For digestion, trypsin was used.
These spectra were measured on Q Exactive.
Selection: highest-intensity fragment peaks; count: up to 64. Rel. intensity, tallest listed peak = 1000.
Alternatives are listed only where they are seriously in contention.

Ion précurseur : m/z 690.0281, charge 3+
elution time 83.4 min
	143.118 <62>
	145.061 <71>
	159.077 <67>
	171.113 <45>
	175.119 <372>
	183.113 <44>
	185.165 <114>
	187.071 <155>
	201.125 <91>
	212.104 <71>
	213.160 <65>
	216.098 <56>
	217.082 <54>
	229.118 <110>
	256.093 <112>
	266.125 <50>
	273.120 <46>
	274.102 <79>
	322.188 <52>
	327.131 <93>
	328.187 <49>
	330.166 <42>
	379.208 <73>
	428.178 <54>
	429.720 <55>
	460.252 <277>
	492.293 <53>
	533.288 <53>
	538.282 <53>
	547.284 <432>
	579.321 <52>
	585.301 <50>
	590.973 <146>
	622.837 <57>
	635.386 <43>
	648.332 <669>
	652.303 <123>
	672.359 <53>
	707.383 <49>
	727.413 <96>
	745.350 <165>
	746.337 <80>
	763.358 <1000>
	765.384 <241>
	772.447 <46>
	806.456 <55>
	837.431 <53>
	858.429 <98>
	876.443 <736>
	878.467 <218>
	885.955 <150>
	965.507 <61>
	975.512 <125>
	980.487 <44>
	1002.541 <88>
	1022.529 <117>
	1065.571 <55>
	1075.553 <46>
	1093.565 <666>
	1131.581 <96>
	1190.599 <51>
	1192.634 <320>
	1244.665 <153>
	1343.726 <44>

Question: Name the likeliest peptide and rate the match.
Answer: GSEIGAHILSGAVLDTSGLDR, probability 99%

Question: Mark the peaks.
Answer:
y1: 175.119
y4: 460.252
y5: 547.284
y6: 648.332
y7: 763.358
y8: 876.443
y9: 975.512
y12: 1190.599
b2: 145.061
b3: 274.102
b7: 652.303
b8: 765.384
b9: 878.467
b10: 965.507
b11: 1022.529
b12: 1093.565
b13: 1192.634
y2-NH3: 273.120
y7-H2O: 745.350
y7-NH3: 746.337
y8-H2O: 858.429
y8-H2O++: 429.720
b3-H2O: 256.093
b12-H2O: 1075.553
b12-H2O++: 538.282
a12: 1065.571
internal IG-CO: 143.118
internal IG: 171.113
internal LS-H2O: 183.113
internal VL-CO: 185.165
internal LS: 201.125
internal VL: 213.160
internal SGA: 216.098
internal SE: 217.082
internal LD: 229.118
internal GAH: 266.125
internal VLD: 328.187
internal SEI: 330.166
internal IGAH: 379.208
Probably mixed in: GEIPNDTVLETEHTLVFR (3+), giving b2 187.071, y2 322.188, y5 635.386, y6 772.447, y8 1002.541, y9 1131.581, y10 1244.665, y11 1343.726